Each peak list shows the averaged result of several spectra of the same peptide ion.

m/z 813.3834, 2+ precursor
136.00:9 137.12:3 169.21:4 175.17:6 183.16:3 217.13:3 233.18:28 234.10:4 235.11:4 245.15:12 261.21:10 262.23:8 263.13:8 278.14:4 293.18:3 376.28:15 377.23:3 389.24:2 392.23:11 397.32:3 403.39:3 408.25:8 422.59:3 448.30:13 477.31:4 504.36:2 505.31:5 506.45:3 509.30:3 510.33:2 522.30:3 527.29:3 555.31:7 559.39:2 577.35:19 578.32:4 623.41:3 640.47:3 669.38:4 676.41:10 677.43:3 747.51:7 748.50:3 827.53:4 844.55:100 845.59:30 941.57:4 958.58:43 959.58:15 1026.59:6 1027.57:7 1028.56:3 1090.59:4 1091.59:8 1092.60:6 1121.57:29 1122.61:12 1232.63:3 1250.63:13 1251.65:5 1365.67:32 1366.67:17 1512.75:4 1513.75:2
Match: IFDEYNPAVEWSR
P(correct): 0.99
Mods: none
Cleavages seen: 12 of 12
Marked peaks: y7 at 844.55, y8 at 958.58, y11 at 1365.67, y7 13C at 845.59, y9 at 1121.57, a2 at 233.18, y4 at 577.35, y11 13C at 1366.67, b3 at 376.28, y8 13C at 959.58, y10 at 1250.63, y3 at 448.30, y2-17 at 245.15, y9 13C at 1122.61, b2 at 261.21, y5 at 676.41, immonium Y at 136.00, y2 at 262.23, y6 at 747.51, y1 at 175.17, b4 at 505.31, y10 13C at 1251.65, y8-17 at 941.57, y4 13C at 578.32, y7-17 at 827.53, y12 at 1512.75, a4 at 477.31, a5 at 640.47, b3 13C at 377.23, y10-18 at 1232.63, y6 13C at 748.50, y5 13C at 677.43, y12 13C at 1513.75, y4-18 at 559.39

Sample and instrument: The analysed material came from Zea mays. Tandem mass spectra were obtained by HCD. Expect fragment mass errors of up to 0.5 m/z.